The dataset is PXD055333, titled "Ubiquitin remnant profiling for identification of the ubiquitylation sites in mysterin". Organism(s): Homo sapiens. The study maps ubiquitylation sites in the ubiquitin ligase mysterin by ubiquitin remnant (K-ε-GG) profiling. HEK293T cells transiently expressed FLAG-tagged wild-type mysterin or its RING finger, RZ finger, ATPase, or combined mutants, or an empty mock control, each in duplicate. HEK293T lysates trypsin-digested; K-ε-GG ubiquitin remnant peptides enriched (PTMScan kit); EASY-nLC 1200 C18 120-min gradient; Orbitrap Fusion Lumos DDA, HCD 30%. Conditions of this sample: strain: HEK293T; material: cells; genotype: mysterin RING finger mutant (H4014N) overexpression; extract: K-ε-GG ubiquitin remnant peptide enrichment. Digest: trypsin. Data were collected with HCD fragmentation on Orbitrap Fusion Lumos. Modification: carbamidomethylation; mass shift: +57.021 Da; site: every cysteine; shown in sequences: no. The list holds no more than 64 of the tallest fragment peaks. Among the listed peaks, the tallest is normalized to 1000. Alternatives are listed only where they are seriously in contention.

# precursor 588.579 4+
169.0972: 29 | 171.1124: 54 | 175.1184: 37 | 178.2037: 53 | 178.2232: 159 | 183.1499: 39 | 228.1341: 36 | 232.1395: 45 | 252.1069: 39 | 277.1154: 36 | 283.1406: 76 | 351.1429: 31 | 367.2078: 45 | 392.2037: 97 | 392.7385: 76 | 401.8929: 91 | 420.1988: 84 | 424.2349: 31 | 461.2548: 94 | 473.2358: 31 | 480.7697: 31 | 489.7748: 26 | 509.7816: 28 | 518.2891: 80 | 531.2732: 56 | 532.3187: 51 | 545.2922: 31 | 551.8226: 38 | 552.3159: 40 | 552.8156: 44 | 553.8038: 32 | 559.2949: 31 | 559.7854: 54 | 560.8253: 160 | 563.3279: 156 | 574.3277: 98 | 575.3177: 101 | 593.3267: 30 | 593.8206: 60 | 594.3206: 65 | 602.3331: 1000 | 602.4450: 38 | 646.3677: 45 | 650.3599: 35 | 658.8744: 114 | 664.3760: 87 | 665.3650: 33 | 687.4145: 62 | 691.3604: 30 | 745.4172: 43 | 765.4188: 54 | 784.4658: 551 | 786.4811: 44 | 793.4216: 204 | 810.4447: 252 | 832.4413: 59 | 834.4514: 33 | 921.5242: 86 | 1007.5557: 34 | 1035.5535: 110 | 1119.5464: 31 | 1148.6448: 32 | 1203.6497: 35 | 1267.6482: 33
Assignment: [-17.0265]-QVRPVTEK[+114.0429]LPANHPLLTGQR, 0.99
Share of listed intensity explained: 65%
Organism: Homo sapiens
Observed mass: 2350.287 Da
Residues whose order the peaks leave open: Q1-R3, P4-V5, L16-Q19
Interpreted peaks: int. PA (169.10); y1 (175.12); int. NH (252.11); int. PAN (283.14); b3 (367.21); y7++ (392.74); y11+++ (401.89); int. PANH (420.20); int. TEK[+114.0429] (473.24); y9-NH3++ (509.78); b8++ (518.29); y10-NH3++ (545.29); y10++ (553.80); b5 (563.33); y5 (574.33); b15+++ (593.33); y11-NH3++ (593.82); y11-NH3++ M+1 (594.32); y11++ (602.33); b6-H2O (646.37); b11-NH3++ (650.36); b11++ (658.87); b6 (664.38); y6 (687.41); a7 (765.42); y7 (784.47); b7 (793.42); y8 (921.52); a8 (1007.56); b8 (1035.55); b9 (1148.64); y11 (1203.65)